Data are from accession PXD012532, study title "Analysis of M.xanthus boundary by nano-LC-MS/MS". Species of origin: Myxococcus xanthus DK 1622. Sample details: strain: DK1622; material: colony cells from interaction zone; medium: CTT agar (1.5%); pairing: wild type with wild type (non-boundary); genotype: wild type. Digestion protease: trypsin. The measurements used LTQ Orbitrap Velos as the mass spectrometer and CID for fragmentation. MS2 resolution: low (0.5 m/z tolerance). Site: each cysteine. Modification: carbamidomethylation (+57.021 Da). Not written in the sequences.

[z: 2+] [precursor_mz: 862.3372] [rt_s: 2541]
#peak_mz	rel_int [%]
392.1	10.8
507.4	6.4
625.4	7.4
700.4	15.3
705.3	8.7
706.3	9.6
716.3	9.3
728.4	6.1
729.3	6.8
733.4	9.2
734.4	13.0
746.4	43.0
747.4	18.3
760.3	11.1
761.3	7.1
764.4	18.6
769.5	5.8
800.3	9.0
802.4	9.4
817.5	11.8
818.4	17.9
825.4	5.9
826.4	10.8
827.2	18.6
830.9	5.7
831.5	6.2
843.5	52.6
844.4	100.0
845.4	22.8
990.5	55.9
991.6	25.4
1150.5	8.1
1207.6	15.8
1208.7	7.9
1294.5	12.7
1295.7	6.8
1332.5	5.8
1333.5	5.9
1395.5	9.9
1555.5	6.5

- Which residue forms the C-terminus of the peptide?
  Arginine [R].

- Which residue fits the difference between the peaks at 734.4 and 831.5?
  The observed gap, 97.1, agrees with the residue mass of proline (P), 97.1.

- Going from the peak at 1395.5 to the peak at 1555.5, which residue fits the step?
  Observed difference: 160.0. Matching residue: cysteine (C) with carbamidomethylation. Residue mass: 160.0.

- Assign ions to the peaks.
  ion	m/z
y9	990.5
y7-H2O	746.4
y9 isotope	991.6
y7	764.4
y15++	827.2
y7-H2O isotope	747.4
y11	1207.6
b7	734.4
y12	1294.5
y3	392.1
y13	1395.5
a7	706.3
b7-H2O	716.3
y10	1150.5
y11 isotope	1208.7
y14	1555.5
y4	507.4
b8	831.5
b13 isotope	1333.5
b13	1332.5
y14-H2O++	769.5

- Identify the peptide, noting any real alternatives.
  APCTSGCPEGSIDCGR
ID confidence: 90%
Competing matches: n/a

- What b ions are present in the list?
  b7, b8 and b13.

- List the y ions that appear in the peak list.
  y3, y4, y7, y9, y10, y11, y12, y13, y14 and y15.